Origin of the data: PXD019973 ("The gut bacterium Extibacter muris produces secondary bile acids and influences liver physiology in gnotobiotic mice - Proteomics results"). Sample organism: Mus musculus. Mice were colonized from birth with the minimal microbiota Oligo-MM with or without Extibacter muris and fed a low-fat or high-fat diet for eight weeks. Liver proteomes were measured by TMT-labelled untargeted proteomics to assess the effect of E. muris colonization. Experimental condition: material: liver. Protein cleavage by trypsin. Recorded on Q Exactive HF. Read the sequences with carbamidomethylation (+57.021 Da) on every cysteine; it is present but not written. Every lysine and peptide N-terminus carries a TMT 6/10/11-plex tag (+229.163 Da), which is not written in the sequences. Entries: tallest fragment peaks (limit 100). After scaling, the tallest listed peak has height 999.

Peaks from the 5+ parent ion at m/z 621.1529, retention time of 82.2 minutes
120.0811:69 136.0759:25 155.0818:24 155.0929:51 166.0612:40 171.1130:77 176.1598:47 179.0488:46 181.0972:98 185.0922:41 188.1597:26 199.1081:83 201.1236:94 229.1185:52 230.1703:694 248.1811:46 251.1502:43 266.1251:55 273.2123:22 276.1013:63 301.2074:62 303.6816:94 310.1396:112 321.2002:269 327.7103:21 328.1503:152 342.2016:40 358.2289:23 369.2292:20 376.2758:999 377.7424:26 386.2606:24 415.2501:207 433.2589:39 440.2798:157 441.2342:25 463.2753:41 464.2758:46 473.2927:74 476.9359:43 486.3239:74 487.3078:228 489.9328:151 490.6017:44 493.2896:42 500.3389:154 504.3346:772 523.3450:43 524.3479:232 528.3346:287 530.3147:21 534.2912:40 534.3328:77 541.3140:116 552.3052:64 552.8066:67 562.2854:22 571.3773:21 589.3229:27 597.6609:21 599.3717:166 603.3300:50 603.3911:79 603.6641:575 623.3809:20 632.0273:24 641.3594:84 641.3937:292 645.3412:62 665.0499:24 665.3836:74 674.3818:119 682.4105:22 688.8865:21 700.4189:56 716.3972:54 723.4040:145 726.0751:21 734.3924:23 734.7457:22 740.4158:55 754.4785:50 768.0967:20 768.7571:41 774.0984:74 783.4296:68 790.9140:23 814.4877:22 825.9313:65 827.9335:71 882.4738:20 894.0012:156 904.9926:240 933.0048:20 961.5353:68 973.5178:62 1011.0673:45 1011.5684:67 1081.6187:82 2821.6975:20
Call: AGGLATTGDKDILDIVPTEIHQK with a sodium ion in place of a proton (+21.982 Da); the site is not settled (highly likely, 90%)
Assignments: {"376.2758": "y1", "504.3346": "y2", "641.3937": "y3", "321.2002": "y3++", "754.4785": "y4", "377.7424": "y4++", "1081.6187": "y7", "541.3140": "y7++", "301.2074": "b1", "358.2289": "b2", "415.2501": "b3", "528.3346": "b4", "599.3717": "b5", "700.4189": "b6", "973.5178": "b9", "723.4040": "b11++", "904.9926": "b14++", "961.5353": "b15++", "1011.0673": "b16++", "486.3239": "y2-H2O", "487.3078": "y2-NH3", "623.3809": "y3-H2O", "369.2292": "y4-NH3++", "433.2589": "y5-H2O++", "682.4105": "b6-H2O", "273.2123": "a1", "500.3389": "a4", "571.3773": "a5", "171.1130": "internal-GL", "181.0972": "internal-PT-H2O", "199.1081": "internal-PT", "201.1236": "internal-DI-CO", "229.1185": "internal-DI", "251.1502": "internal-IH", "266.1251": "internal-HQ", "310.1396": "internal-PTE-H2O", "328.1503": "internal-PTE", "342.2016": "internal-DIL", "441.2342": "internal-PTEI", "473.2927": "internal-DK", "530.3147": "internal-GDK", "645.3412": "internal-GDKD", "230.1703": "intact tag", "1011.5684": "b16++ isotope"}